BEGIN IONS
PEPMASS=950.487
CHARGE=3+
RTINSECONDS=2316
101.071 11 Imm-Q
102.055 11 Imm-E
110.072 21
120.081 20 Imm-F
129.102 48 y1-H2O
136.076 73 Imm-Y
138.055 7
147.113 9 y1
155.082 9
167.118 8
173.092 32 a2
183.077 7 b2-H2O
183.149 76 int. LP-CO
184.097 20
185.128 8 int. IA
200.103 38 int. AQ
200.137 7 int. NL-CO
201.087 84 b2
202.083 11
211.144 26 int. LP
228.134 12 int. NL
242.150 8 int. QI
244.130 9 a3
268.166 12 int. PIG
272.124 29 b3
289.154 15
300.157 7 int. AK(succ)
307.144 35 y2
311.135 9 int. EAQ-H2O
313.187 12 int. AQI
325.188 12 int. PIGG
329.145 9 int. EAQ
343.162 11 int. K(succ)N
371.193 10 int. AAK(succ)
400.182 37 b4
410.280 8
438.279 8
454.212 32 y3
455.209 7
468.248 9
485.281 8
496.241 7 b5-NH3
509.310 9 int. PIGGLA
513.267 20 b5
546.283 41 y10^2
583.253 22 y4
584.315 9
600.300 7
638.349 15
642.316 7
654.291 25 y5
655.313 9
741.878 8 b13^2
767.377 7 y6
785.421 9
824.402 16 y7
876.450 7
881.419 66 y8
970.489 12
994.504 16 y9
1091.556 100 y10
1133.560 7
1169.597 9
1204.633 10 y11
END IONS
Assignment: AEAQIAAK(succ)NLDKEYLPIGGLAEFC(cam)K [70%]; else AEAQIAAKNLDK(succ)EYLPIGGLAEFC(cam)K [30%]
Too few site-determining ions to place the modification firmly.
Precursor neutral mass: 2848.439 Da

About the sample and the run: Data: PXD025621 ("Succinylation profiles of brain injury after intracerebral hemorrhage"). The sample derives from Mus musculus. Brain tissue lysed in urea buffer with nicotinamide and trichostatin A, trypsin-digested, succinyllysine peptides enriched with antibody beads, C18 ZipTip desalting; EASY-nLC 1200 reverse-phase gradient, Q Exactive HF(-X) data-dependent HCD, label-free quantification. Recorded for this sample: strain: C57BL/6; material: brain tissue; treatment: sham (saline injection); time: 3 days after surgery; extract: succinyllysine-enriched peptides. The digestion used trypsin. Mass spectrometer: Q Exactive HF. Fragmentation method: HCD.